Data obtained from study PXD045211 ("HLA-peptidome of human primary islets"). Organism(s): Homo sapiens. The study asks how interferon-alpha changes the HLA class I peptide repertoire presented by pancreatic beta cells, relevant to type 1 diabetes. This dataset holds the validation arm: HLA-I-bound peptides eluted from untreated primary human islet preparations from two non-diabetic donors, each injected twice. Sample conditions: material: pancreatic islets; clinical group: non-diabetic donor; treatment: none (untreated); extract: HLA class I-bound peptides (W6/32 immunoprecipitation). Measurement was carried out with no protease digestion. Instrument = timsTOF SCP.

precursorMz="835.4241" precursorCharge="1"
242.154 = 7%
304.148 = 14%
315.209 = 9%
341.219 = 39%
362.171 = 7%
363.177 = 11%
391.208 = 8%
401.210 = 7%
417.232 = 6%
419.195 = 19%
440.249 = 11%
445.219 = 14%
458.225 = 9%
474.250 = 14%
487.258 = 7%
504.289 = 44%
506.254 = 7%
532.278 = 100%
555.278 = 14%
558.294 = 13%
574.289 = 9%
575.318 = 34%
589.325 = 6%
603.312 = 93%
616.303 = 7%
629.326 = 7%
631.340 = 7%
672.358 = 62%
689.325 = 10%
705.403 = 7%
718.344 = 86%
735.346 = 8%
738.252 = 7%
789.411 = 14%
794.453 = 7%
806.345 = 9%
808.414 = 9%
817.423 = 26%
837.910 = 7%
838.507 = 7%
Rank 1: YPTGLADV - 99%
Precursor error: +5.4 ppm
Intensity explained: 69%
Cleavages seen: 7 of 7
From protein: Pro-adrenomedullin (ADM, P35318)
Location: 52-59
Precursor neutral mass: 834.417 Da
Stretches of unproven order: none
Peak identities:
242.154 = 7% "internal GLA"
304.148 = 14% "y3+"
315.209 = 9% "n/a"
341.219 = 39% "n/a"
362.171 = 7% "b3+"
363.177 = 11% "n/a"
391.208 = 8% "n/a"
401.210 = 7% "n/a"
417.232 = 6% "y4+"
419.195 = 19% "b4+"
440.249 = 11% "internal PTGLA"
445.219 = 14% "n/a"
458.225 = 9% "n/a"
474.250 = 14% "y5+"
487.258 = 7% "n/a"
504.289 = 44% "a5+"
506.254 = 7% "n/a"
532.278 = 100% "b5+"
555.278 = 14% "internal PTGLAD"
558.294 = 13% "n/a"
574.289 = 9% "n/a"
575.318 = 34% "y6+"
589.325 = 6% "n/a"
603.312 = 93% "b6+"
616.303 = 7% "n/a"
629.326 = 7% "n/a"
631.340 = 7% "n/a"
672.358 = 62% "y7+"
689.325 = 10% "n/a"
705.403 = 7% "n/a"
718.344 = 86% "b7+"
735.346 = 8% "n/a"
738.252 = 7% "n/a"
789.411 = 14% "n/a"
794.453 = 7% "n/a"
806.345 = 9% "n/a"
808.414 = 9% "n/a"
817.423 = 26% "precursor-H2O+"
837.910 = 7% "n/a"
838.507 = 7% "n/a"